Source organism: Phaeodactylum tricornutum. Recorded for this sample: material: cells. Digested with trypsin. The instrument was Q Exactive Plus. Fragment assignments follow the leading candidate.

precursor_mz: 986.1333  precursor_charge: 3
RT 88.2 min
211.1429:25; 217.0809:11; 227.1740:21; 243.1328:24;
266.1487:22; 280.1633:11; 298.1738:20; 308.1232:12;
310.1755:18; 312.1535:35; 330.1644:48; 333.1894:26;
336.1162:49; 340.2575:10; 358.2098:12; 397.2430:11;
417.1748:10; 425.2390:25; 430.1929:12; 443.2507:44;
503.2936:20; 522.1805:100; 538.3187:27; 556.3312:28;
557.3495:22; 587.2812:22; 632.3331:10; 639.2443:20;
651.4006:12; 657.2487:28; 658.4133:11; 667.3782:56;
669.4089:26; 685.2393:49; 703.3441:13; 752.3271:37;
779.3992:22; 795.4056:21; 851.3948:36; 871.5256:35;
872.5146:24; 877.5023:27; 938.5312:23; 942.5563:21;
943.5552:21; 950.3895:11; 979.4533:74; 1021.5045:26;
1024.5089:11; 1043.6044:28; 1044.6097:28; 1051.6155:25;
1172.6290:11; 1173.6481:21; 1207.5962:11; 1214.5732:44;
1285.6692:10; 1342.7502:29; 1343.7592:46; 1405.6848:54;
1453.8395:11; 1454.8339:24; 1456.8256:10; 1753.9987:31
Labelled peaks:
mz,ion
333.1894,y2
503.2936,y4
632.3331,y5
779.3992,y6
1021.5045,y8
1207.5962,y9
1405.6848,y11
703.3441,y11^2
336.1162,b2
522.1805,b4
685.2393,b5
950.3895,b8-H2O
308.1232,a2
657.2487,a5
397.2430,int. PVSI
Leading candidate: (+57.02)-YDADYPVSIVEQNPTWNQFEGLWK (confidence 0.35)